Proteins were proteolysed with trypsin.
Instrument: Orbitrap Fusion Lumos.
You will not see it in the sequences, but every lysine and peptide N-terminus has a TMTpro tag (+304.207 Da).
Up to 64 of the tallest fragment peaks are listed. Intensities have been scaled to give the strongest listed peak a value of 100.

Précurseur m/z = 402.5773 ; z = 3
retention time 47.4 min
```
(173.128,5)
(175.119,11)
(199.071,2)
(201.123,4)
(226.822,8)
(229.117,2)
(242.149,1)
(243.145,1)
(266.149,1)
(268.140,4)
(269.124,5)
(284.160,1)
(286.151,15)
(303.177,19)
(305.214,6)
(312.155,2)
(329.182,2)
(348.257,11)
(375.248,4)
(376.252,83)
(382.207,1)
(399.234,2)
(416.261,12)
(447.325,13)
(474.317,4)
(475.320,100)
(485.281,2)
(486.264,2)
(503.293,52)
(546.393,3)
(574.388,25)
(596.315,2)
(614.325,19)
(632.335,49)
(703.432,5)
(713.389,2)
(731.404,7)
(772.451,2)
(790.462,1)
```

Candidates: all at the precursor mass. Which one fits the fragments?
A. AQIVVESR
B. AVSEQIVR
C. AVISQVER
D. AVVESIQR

D

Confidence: 99%
What each peak is:
- 175.119: y1
- 303.177: y2
- 416.261: y3
- 503.293: y4
- 632.335: y5
- 731.404: y6
- 376.252: b1
- 475.320: b2
- 574.388: b3
- 703.432: b4
- 790.462: b5
- 286.151: y2-NH3
- 399.234: y3-NH3
- 485.281: y4-H2O
- 486.264: y4-NH3
- 243.145: y4-H2O^2
- 614.325: y5-H2O
- 713.389: y6-H2O
- 772.451: b5-H2O
- 348.257: a1
- 447.325: a2
- 546.393: a3
- 173.128: internal-SI-CO
- 201.123: internal-SI
- 229.117: internal-VE
- 242.149: internal-IQ
- 329.182: internal-SIQ
- 305.214: tag ion